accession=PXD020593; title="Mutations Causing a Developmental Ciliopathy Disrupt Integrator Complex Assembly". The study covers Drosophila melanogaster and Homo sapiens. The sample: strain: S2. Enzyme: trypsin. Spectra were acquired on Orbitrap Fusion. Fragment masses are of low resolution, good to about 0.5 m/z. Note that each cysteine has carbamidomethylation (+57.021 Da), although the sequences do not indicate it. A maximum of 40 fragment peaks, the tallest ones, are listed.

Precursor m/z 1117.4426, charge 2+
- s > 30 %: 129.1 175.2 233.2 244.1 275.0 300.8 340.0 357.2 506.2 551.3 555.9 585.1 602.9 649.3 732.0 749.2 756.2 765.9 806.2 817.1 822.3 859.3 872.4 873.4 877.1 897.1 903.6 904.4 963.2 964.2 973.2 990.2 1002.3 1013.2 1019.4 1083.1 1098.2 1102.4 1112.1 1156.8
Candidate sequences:
1. NCDDDEQIQPEVDEEQDR [90%]
Mods: only the fixed ones
Monoisotopic mass: 2232.8713 Da
Error: -0.3 ppm
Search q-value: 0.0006
Observed mass: 2232.871 Da
Residues the ladder does not order: N1-C2, D3-E6, Q9-P10, E11-D17
Assigned peaks:
- 175.2: y1
- 1019.4: y8
- 275.0: b2
- 749.2: b6
- 877.1: b7
- 990.2: b8
- 859.3: b7-H2O